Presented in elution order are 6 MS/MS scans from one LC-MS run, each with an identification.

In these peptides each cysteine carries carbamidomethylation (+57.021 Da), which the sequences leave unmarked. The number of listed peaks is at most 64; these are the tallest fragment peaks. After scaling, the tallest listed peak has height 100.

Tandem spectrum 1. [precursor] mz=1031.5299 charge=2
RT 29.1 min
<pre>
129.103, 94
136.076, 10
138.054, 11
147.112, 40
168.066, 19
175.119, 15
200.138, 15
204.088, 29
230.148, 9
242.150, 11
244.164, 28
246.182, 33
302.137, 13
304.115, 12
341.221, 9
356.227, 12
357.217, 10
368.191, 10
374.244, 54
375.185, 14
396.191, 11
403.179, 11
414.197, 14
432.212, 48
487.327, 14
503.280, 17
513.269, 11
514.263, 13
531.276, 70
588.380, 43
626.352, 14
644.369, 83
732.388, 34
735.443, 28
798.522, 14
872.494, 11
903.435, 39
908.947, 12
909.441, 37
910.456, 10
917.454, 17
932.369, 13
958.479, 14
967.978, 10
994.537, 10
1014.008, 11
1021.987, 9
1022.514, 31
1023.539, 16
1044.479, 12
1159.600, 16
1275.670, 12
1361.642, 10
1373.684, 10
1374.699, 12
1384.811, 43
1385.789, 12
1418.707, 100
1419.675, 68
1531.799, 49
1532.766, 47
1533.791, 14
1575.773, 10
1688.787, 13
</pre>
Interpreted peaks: {"129.103": "y1-H2O", "147.112": "y1", "230.148": "b2", "242.150": "int. LQ", "246.182": "y2", "302.137": "int. SDV", "304.115": "int. TSD", "341.221": "int. LQV", "357.217": "y3-NH3", "374.244": "y3", "414.197": "b4-H2O", "432.212": "b4", "487.327": "y4", "513.269": "b5-H2O", "531.276": "b5", "588.380": "y5", "626.352": "b6-H2O", "644.369": "b6", "735.443": "y6", "872.494": "y7", "903.435": "b9", "908.947": "b17^2", "958.479": "b18^2", "1022.514": "p-H2O^2", "1159.600": "y10", "1418.707": "y13", "1531.799": "y14", "1688.787": "b16"}
Top candidate: KTSDVIGSDEGTHFTLQVK
Estimated probability: 99%

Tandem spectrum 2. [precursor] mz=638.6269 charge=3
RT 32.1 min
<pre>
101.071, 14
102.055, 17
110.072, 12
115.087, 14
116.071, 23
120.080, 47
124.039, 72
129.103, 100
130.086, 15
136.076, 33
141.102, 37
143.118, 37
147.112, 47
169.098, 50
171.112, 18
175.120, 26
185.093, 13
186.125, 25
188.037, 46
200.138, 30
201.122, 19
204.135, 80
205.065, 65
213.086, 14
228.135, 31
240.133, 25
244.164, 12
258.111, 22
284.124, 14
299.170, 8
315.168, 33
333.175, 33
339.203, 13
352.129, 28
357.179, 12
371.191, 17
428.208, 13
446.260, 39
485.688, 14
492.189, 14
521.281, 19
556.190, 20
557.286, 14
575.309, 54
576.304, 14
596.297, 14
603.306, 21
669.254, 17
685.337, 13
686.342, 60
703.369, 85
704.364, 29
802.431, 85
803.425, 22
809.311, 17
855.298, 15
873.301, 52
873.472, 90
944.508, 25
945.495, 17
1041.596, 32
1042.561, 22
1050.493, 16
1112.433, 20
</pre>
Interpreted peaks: {"101.071": "immonium Q", "102.055": "immonium E", "120.080": "immonium F", "129.103": "y1-H2O", "130.086": "y1-NH3", "141.102": "int. PA-CO", "143.118": "int. AV-CO", "147.112": "y1", "169.098": "int. PA", "171.112": "int. AV", "185.093": "int. DP-CO", "186.125": "y2-H2O", "200.138": "int. VQ-CO", "204.135": "y2", "205.065": "b2", "213.086": "int. DP", "228.135": "int. VQ", "240.133": "int. PAA", "284.124": "int. DPA", "299.170": "int. AVQ", "315.168": "y3-H2O", "333.175": "y3", "339.203": "int. PAAV", "352.129": "b3", "357.179": "int. VQE", "371.191": "int. QEL", "446.260": "y4", "492.189": "b5-CH4SO", "521.281": "y10^2", "556.190": "b5", "557.286": "y5-H2O", "575.309": "y5", "686.342": "y6-NH3", "703.369": "y6", "802.431": "y7", "809.311": "b8-CH4SO", "855.298": "b8-H2O", "873.301": "b8", "873.472": "y8", "944.508": "y9", "1112.433": "b11"}
Top candidate: GM[Oxidation]FGM[Oxidation]TTDPAAVQELEGK
Estimated probability: 99%

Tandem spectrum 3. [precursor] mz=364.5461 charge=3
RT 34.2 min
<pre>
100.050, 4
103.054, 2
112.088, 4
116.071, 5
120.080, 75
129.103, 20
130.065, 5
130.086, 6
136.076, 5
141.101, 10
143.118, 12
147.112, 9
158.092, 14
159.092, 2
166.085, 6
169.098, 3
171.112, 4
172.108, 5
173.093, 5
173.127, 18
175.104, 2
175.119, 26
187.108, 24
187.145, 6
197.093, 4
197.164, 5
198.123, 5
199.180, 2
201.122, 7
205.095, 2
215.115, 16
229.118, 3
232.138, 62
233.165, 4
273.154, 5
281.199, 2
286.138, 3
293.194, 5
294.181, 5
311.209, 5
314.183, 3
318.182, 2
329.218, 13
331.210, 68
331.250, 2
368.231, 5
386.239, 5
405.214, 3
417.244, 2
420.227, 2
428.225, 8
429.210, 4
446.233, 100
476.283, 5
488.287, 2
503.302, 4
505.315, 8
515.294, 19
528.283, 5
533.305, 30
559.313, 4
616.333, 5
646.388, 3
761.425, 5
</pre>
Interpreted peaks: {"112.088": "immonium R-NH3", "120.080": "immonium F", "143.118": "int. GL-CO", "158.092": "y1-NH3", "171.112": "int. GL", "173.127": "int. SL-CO", "175.119": "y1", "198.123": "b2-H2O", "201.122": "int. SL", "205.095": "int. FG", "215.115": "y2-NH3", "229.118": "int. LD", "232.138": "y2", "286.138": "int. GLD", "311.209": "b3-H2O", "314.183": "y3-NH3", "329.218": "b3", "331.210": "y3", "428.225": "y4-H2O", "429.210": "y4-NH3", "446.233": "y4", "476.283": "b4", "515.294": "b5-H2O", "533.305": "b5", "559.313": "y5", "616.333": "y6", "646.388": "b6", "761.425": "b7"}
Top candidate: KSLFGLDVGR
Estimated probability: 99%

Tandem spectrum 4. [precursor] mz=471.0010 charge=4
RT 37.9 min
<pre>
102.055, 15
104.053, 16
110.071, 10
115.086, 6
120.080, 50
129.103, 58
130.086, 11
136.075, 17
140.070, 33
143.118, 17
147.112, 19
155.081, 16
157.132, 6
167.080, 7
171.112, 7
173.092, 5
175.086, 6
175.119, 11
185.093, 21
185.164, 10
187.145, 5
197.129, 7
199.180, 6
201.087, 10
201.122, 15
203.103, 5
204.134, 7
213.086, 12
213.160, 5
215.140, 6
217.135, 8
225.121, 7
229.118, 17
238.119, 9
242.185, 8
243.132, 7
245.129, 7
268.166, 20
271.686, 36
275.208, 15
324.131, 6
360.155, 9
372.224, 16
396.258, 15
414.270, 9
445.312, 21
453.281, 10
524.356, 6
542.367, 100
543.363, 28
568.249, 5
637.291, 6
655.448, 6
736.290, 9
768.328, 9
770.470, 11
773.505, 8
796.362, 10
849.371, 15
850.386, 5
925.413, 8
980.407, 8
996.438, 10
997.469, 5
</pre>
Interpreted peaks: {"102.055": "a1", "104.053": "immonium M", "110.071": "immonium H", "129.103": "y1-H2O", "130.086": "y1-NH3", "147.112": "y1", "203.103": "a2", "213.086": "b2-H2O", "268.166": "int. IPG", "271.686": "y5^2", "275.208": "y2", "324.131": "int. EGH", "360.155": "int. MLD", "396.258": "int. PGLK", "445.312": "y4", "542.367": "y5", "655.448": "y6", "736.290": "b7-H2O", "770.470": "y7", "849.371": "b8-H2O", "980.407": "b9-H2O"}
Top candidate: ETAEGHEIMLDIPGLKK
Estimated probability: 90%

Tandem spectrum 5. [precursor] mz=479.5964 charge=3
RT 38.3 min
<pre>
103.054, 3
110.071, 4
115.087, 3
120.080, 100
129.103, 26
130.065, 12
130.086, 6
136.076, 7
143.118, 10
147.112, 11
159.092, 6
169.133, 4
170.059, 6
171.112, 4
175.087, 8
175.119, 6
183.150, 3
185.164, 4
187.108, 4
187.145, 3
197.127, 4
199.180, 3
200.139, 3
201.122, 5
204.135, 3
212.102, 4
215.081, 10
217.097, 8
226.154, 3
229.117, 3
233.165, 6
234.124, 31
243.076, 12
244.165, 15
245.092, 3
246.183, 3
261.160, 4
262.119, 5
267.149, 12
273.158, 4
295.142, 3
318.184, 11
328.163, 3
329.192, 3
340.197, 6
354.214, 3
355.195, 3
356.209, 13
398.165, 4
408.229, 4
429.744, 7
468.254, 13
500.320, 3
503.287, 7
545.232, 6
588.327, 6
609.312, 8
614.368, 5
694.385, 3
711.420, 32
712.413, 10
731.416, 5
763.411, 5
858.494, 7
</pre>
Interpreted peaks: {"120.080": "immonium F", "129.103": "y1-H2O", "130.086": "y1-NH3", "143.118": "int. GL-CO", "147.112": "y1", "171.112": "int. GL", "212.102": "int. PN", "226.154": "y2-H2O", "233.165": "int. LF-CO", "234.124": "a2", "244.165": "y2", "245.092": "b2-NH3", "261.160": "int. LF", "262.119": "b2", "267.149": "int. FF-CO", "295.142": "int. FF", "318.184": "int. FGL", "340.197": "int. PNK", "354.214": "y3-H2O", "355.195": "y3-NH3", "356.209": "y6^2", "408.229": "int. LFF", "429.744": "y7^2", "468.254": "int. PNKQ", "500.320": "y4", "503.287": "y8^2", "588.327": "y10^2", "614.368": "y5", "694.385": "y6-NH3", "711.420": "y6", "858.494": "y7"}
Top candidate: NFGLFFPNKQPK
Estimated probability: 99%

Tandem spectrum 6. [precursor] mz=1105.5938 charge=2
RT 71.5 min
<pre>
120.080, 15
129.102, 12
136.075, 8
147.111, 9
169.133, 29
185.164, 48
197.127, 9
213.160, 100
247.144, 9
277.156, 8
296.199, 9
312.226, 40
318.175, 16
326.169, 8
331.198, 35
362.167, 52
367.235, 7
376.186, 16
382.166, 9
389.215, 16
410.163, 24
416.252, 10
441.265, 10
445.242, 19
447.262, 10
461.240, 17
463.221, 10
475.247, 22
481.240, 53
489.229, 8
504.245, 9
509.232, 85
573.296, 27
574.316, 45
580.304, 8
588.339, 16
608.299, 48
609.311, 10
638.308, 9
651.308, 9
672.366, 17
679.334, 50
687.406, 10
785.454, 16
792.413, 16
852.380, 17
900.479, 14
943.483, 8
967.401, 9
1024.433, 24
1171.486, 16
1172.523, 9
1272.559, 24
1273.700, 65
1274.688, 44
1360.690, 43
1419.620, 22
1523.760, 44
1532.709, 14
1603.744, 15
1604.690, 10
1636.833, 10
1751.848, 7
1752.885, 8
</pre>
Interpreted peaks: {"120.080": "immonium F", "129.102": "y1-H2O", "136.075": "immonium Y", "147.111": "y1", "185.164": "a2", "213.160": "b2", "247.144": "int. VF", "277.156": "int. IY", "312.226": "b3", "331.198": "y3", "376.186": "int. FDI", "445.242": "y4", "461.240": "int. VVFD", "573.296": "y5", "574.316": "b5", "580.304": "y10-NH3^2", "672.366": "y6", "687.406": "b6", "785.454": "y7", "900.479": "y8", "1273.700": "y11", "1360.690": "y12", "1523.760": "y13", "1636.833": "y14"}
Top candidate: IVVFDIYSPLYDLVQNPSK
Estimated probability: 99%

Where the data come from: Derived from Arabidopsis thaliana. Experimental condition: strain: Col-0; material: seedling nuclei; time: 15-day-old seedlings; medium: MS medium with 1% sucrose; extract: nuclear protein extract. The peptides result from digestion with trypsin. Recorded on Q Exactive Plus.